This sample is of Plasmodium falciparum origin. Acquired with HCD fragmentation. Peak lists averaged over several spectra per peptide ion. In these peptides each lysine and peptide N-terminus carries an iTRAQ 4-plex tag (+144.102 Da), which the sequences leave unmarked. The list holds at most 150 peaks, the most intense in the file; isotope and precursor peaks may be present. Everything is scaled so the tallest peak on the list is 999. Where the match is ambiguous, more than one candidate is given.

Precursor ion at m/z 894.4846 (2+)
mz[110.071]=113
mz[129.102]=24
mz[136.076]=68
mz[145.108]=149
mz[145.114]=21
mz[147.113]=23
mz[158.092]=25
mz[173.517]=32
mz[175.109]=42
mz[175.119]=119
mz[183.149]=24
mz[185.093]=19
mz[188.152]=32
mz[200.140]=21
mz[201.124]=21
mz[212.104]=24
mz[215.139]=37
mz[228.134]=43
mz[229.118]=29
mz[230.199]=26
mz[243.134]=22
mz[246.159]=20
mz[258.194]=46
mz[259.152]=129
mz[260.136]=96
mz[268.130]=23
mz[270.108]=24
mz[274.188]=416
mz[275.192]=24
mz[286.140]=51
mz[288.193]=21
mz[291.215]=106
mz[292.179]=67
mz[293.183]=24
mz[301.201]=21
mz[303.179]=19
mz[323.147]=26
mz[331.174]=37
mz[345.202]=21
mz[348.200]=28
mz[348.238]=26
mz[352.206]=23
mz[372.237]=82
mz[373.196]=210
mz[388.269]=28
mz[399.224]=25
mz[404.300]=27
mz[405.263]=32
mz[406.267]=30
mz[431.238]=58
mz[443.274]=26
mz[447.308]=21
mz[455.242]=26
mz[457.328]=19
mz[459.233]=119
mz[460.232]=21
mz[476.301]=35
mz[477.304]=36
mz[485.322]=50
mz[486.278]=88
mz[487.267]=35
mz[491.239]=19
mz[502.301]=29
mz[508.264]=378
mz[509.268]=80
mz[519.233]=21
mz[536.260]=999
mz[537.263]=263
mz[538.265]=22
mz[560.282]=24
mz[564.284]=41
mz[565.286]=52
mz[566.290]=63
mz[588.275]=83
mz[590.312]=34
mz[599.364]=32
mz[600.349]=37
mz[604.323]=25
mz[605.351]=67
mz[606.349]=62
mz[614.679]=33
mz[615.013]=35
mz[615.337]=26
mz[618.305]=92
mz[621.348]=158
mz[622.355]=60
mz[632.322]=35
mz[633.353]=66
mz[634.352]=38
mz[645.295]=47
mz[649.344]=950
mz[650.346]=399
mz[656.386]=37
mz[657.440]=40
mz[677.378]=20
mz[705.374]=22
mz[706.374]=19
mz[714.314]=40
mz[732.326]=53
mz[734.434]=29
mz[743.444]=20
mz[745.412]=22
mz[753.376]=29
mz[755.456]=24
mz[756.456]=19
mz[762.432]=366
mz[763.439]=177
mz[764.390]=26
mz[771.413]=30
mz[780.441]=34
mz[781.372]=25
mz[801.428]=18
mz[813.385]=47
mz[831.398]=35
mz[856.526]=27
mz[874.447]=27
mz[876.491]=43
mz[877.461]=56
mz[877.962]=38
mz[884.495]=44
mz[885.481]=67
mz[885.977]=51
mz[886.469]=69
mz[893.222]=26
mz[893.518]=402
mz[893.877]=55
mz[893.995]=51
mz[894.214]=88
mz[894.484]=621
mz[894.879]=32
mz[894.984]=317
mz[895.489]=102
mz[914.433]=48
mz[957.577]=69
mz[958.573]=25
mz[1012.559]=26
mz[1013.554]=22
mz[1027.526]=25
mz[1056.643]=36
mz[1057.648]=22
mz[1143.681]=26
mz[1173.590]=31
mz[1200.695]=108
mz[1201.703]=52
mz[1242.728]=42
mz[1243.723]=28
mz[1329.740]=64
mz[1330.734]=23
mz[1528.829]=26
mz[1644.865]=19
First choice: DAQEGSVTLQILDVR, confident, 99%
Mods: only the fixed ones | Chemical formula: C73[13C]3H130N21[15N]O27 | Backbone bonds with an ion: 13 of 14 | Stretches of unproven order: L12-D13
Fragment ions: intact tag = 145.108; y1-17 = 158.092; y1 = 175.119; b1 = 260.136; y2 = 274.188; y2 M+1 = 275.192; a2 = 303.179; b2 = 331.174; a3 = 431.238; b3 = 459.233; b3 M+1 = 460.232; y4 = 502.301; a4 = 560.282; b4 = 588.275; b5 = 645.295; b6-18 = 714.314; b6 = 732.326; y6 = 743.444; b7-18 = 813.385; b7 = 831.398; y7 = 856.526; precursor-18(2+) = 885.481; precursor-18(2+) M+1 = 885.977; precursor-18(2+) M+2 = 886.469; precursor(2+) = 894.484; precursor(2+) M+1 = 894.984; precursor(2+) M+2 = 895.489; b8-18 = 914.433; y8 = 957.577; y8 M+1 = 958.573; b9-18 = 1027.526; y9 = 1056.643; y9 M+1 = 1057.648; y10 = 1143.681; b10 = 1173.590; y11 = 1200.695; y11 M+1 = 1201.703; y12 = 1329.740; y12 M+1 = 1330.734; y14 = 1528.829